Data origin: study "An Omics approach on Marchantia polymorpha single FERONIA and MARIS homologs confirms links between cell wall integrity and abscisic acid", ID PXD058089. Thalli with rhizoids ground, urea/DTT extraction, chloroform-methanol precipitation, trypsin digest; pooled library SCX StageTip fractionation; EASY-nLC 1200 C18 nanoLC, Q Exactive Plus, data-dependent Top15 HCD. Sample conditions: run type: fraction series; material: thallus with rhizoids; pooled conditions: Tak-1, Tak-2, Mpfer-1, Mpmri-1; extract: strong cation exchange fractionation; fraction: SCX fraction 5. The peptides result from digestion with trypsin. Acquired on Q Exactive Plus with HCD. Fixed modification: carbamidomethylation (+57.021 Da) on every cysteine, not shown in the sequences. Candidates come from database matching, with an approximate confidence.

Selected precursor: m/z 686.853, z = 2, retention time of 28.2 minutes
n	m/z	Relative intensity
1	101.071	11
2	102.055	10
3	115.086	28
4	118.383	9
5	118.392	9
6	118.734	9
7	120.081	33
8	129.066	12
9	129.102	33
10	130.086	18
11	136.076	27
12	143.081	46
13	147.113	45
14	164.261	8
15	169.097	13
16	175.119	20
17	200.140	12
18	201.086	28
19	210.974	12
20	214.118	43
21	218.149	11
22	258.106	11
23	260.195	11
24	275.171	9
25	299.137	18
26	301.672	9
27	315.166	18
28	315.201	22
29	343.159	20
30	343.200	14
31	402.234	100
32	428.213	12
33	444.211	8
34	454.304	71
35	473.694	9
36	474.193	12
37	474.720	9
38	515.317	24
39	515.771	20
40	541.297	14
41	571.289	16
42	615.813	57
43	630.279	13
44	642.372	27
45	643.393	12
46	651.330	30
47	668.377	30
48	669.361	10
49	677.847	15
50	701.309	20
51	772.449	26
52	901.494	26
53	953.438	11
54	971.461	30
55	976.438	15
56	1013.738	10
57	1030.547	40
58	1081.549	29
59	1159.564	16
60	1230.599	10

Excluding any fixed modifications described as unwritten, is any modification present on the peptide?
No, none to report.

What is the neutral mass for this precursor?
It comes to 1371.691 Da, via (m/z − 1.00728) × 2.

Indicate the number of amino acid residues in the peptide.
13 residues.

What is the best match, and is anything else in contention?
AAAEEEEKLPSAK, 99%

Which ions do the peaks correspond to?
imm(E) at 102.055 | a2 at 115.086 | y1-H2O at 129.102 | y1-NH3 at 130.086 | b2 at 143.081 | y1 at 147.113 | y2-H2O at 200.140 | internal AE at 201.086 | b3 at 214.118 | y2 at 218.149 | a4 at 315.166 | b4 at 343.159 | y4 at 402.234 | y5 at 515.317 | y9++ at 515.771 | y10-H2O++ at 571.289 | y11++ at 615.813 | y12++ at 651.330 | p-H2O++ at 677.847 | y7 at 772.449 | y8 at 901.494 | b9 at 971.461 | y9 at 1030.547 | y10 at 1159.564 | y11 at 1230.599

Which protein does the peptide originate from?
EVE domain-containing protein (Mp_5g17020, A0AAF6BJ77), residues 303 to 315; the same sequence is also encoded elsewhere (other genes: 1).